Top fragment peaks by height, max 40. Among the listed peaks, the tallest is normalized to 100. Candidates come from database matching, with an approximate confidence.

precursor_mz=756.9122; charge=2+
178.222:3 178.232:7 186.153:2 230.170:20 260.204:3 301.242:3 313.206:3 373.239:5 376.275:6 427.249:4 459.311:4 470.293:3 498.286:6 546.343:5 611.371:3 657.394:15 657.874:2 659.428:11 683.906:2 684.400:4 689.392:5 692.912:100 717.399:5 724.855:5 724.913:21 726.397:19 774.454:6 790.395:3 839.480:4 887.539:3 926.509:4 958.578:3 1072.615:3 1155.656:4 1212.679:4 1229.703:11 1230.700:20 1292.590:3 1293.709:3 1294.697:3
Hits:
1. (tmt)-M(ox)NALDLSM(ox)K(tmt) - 90%
Molecular formula: C58[13C]8H115N13[15N]2O20S2
Theoretical neutral mass: 1511.8093 Da
Precursor mass error: +0.3 ppm
Bond coverage: 2 of 8
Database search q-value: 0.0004
Organism: Rattus norvegicus
Peak assignments: 724.913 parent-CH4SO++, 230.170 intact tag, 726.397 b(5)-CH4SO+, 659.428 y(4)-CH4SO+, 774.454 y(5)-CH4SO+, 376.275 y(1)+, 498.286 b(3)-CH4SO+, 546.343 y(3)-CH4SO+, 459.311 y(2)-CH4SO+, 839.480 b(6)-CH4SO+, 926.509 b(7)-CH4SO+, 427.249 b(2)-CH4SO+, 790.395 b(5)+, 887.539 y(6)-CH4SO+, 958.578 y(7)-CH4SO+, 1072.615 y(8)-CH4SO+, 611.371 b(4)-CH4SO+

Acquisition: The sample was sourced from Rattus norvegicus. Thermal proteome profiling is applied to tissues from animals dosed with the histone deacetylase inhibitor panobinostat, and to whole blood, to map proteome-wide thermal stability and organ-specific target and off-target engagement. Samples heated across a temperature range are multiplexed with TMT10 labels, so each run holds several temperature points. Enzyme used for proteolysis: trypsin. Spectra from Q Exactive, fragmentation method HCD.